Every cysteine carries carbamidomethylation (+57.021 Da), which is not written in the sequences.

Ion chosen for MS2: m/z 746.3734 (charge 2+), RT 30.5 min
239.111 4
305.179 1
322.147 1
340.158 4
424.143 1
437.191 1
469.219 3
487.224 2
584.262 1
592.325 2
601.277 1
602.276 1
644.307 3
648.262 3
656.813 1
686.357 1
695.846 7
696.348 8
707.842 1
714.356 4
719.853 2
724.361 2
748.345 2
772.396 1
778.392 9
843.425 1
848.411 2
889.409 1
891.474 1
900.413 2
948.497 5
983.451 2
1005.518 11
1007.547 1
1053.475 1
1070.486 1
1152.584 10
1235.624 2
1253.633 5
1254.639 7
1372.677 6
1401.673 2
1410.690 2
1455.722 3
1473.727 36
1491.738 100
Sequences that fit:
  THTFGGIGETSVTGK 0.99
Modified residues: none
Chemical formula: C64H102N18O23
Monoisotopic mass: 1490.7365 Da
Precursor error: -2.9 ppm
Intensity explained: 74%
Measured neutral mass: 1490.732 Da
Annotation: 305.179 y3; 592.325 y6; 778.392 y8; 891.474 y9; 948.497 y10; 1005.518 y11; 1152.584 y12; 1253.633 y13; 695.846 y14²⁺; 239.111 b2; 340.158 b3; 487.224 b4; 601.277 b6; 714.356 b7; 900.413 b9; 1235.624 y13-H2O; 1372.677 y14-H2O; 322.147 b3-H2O; 469.219 b4-H2O; 696.348 b7-H2O; 983.451 b10-H2O; 1070.486 b11-H2O; 686.357 a7; 1491.738 prec; 1254.639 y13+i

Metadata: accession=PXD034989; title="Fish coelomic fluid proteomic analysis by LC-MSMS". For digestion, trypsin was used. Mass spectrometer: timsTOF Pro.